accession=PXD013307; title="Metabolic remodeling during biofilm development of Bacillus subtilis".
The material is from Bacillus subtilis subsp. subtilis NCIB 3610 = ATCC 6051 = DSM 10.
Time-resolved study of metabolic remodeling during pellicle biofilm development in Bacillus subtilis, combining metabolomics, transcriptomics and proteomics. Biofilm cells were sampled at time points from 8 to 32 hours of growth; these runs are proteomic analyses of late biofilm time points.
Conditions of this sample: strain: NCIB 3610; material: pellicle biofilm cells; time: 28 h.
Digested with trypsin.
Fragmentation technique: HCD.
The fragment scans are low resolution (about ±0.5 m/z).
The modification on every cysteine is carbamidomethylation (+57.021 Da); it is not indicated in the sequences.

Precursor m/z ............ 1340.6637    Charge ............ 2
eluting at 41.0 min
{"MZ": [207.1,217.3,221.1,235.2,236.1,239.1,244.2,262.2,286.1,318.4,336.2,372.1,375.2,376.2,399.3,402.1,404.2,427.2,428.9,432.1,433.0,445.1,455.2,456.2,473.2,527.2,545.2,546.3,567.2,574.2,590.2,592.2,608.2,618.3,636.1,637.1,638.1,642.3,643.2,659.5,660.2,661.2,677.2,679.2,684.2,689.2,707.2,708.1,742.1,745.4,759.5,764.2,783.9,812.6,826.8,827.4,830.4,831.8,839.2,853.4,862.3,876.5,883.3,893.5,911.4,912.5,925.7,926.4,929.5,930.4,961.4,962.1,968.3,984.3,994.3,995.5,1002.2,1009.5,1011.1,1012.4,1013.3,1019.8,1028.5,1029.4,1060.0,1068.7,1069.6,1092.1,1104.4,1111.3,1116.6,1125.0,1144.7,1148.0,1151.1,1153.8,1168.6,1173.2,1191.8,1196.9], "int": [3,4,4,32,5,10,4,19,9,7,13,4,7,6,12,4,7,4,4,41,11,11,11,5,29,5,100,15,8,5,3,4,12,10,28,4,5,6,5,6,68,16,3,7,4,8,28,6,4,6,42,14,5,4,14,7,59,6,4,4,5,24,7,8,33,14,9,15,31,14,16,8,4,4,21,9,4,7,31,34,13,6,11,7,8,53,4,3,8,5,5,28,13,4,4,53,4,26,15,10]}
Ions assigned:
y2 +DK	262.2
y3 +I	375.2
y4 +G	432.1
y5 +L	545.2
y6 +D	660.2
y7 +V	759.5
y8 +A	830.4
y9 +V	929.5
y10 +V	1028.5
y11 +Y	1191.8
y21 2+	1173.2
b2 +PH	235.2
b3 +T	336.2
b4 +H	473.2
b5 +Y	636.1
b6 +A	707.2
b7 +G	764.2
b8 +F	911.4
b9 +T	1012.4
b17 2+	961.4
b18 2+ +V	1011.1
b19 2+ +D	1068.7
b20 2+ +L	1125.0
b21 2+ +G	1153.8
y5-H2O	527.2
y6-H2O	642.3
b4-H2O	455.2
b5-H2O	618.3
b6-H2O	689.2
b8-H2O	893.5
b9-H2O	994.3
a2	207.1
a4	445.1
a5	608.2
a6	679.2
a8	883.3
b15 2+ or y16-H2O 2+	876.5
y4 isotope	433.0
y5 isotope	546.3
b5 isotope	637.1
y6 isotope	661.2
b6 isotope	708.1
b8 isotope	912.5
y9 isotope	930.4
b9-H2O isotope	995.5
b9 isotope	1013.3
y10 isotope	1029.4
Interpretation: PHTHYAGFTPEHNYVVAVDLGIDK
Assignment confidence: 0.99
Mods: none
Formula: C123H178N32O36
Theoretical neutral mass: 2679.3082 Da
Share of listed intensity explained: 77%
Bond coverage: 18 of 23
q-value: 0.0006
Organism: Bacillus subtilis
Measured neutral mass: 2679.313 Da
Residues whose order the peaks leave open: P1-H2, P10-N13, D23-K24